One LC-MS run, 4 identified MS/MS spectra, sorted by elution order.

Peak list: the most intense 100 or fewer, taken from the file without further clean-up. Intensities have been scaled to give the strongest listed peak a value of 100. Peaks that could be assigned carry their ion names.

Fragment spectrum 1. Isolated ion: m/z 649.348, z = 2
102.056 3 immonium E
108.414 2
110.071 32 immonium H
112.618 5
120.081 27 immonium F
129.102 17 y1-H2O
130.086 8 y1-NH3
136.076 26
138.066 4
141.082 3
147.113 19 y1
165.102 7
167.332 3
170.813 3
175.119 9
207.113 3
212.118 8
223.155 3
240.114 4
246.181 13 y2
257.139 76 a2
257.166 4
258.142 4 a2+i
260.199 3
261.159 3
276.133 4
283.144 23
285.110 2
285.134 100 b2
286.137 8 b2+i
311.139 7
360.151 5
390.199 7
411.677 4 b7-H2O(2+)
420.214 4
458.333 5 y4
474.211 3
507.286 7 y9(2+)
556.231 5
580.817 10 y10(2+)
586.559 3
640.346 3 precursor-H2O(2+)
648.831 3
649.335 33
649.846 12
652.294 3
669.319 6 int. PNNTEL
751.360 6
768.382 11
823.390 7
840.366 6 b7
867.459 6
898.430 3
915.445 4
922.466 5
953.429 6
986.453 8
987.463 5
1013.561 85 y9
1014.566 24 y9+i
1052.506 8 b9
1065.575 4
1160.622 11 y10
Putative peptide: HFPNNTELVVK (99%)
Chemical formula: C59H92N16O17; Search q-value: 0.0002

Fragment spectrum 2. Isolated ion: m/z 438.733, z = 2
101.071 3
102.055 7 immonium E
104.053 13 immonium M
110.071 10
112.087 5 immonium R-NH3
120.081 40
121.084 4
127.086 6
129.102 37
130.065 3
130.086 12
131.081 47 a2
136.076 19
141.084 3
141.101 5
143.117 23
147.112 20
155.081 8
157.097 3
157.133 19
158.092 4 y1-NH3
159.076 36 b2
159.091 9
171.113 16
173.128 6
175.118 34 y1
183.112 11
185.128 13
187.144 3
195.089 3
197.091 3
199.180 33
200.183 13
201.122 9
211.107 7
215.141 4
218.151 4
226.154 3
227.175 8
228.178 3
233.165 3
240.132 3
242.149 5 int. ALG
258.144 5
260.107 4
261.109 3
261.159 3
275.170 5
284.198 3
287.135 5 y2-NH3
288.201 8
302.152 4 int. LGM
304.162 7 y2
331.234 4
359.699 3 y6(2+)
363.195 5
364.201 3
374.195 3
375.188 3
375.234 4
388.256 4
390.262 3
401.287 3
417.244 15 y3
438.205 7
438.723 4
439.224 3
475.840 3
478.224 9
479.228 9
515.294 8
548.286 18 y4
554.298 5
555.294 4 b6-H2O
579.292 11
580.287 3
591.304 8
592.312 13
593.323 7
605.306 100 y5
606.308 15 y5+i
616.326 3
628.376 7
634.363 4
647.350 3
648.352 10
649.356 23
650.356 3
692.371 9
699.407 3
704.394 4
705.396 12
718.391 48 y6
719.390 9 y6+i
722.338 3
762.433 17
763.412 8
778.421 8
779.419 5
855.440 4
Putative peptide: SALGMIER (99%)
Chemical formula: C36H65N11O12S; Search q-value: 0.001

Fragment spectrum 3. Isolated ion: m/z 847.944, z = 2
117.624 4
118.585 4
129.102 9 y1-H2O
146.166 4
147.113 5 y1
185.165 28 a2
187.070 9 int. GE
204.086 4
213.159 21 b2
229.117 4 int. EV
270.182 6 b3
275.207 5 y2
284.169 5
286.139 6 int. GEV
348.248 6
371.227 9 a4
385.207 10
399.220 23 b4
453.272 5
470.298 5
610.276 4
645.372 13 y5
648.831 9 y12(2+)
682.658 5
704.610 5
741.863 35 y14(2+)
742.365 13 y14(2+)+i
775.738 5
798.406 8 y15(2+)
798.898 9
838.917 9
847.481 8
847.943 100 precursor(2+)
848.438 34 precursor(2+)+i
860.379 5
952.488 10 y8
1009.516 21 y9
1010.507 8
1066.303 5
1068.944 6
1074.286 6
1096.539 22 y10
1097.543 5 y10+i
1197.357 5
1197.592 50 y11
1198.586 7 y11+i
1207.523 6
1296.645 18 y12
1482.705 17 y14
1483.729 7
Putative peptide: VIGEVTSGGYSPC[Carbamidomethyl]LKK (99%)
Chemical formula: C74H123N19O24S; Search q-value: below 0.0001; Species: Marchantia polymorpha

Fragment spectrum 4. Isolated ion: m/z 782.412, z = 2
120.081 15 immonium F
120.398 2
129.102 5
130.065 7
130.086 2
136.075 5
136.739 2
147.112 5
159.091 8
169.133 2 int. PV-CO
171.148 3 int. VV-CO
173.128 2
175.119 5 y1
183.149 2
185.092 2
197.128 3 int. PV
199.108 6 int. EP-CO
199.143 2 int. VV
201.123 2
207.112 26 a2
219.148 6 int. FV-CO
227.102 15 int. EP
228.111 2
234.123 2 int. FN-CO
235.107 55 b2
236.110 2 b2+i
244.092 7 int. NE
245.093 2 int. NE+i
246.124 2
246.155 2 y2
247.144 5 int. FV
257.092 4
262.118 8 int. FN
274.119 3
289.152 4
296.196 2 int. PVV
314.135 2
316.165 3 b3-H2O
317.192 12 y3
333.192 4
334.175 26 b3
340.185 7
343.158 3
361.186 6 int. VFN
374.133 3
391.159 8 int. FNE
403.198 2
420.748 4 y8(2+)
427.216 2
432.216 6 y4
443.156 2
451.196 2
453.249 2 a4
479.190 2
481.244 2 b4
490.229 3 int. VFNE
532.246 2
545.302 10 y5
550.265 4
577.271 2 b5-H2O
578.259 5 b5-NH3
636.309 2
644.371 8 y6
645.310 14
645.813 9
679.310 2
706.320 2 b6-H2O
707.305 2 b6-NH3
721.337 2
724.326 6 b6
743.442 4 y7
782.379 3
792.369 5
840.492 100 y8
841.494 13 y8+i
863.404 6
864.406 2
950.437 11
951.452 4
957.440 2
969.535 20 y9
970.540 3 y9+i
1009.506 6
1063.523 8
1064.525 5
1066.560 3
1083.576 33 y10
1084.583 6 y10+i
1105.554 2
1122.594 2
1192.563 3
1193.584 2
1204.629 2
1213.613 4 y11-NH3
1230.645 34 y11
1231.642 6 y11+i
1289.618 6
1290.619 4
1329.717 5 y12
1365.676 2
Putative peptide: SFVFNEPVVIDAAR (99%)
Chemical formula: C72H110N18O21; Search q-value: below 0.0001; Species: Marchantia polymorpha

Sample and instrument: The sample comes from Marchantia polymorpha. Proteolytic enzyme: trypsin. Measured on Q Exactive Plus (HCD).